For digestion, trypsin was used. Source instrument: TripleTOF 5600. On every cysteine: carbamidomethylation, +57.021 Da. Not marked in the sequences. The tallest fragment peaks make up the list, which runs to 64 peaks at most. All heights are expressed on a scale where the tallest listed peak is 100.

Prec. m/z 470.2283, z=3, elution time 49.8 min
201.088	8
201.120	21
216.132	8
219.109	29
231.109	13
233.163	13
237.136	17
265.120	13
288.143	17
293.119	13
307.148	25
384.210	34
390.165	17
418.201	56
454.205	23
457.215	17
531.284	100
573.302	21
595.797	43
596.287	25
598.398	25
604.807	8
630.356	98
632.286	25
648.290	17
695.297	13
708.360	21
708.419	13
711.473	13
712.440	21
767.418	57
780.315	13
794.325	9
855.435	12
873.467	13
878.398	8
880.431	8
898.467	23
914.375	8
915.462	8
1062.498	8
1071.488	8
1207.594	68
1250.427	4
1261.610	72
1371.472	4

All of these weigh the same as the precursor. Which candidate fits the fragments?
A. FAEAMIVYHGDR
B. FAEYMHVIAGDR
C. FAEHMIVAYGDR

The answer is FAEYMHVIAGDR, option B. b and y ions that find a matching peak: 3 for A, 11 for B and 3 for C.

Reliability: 0.99
Marked peaks: 201.088: int(AE) | 219.109: b2 | 237.136: int(HV) | 384.210: y7(2+) | 390.165: b6(2+) | 418.201: y4 | 531.284: y5 | 630.356: y6 | 767.418: y7 | 878.398: b7 | 880.431: y8-H2O | 898.467: y8 | 1062.498: b9 | 1261.610: y11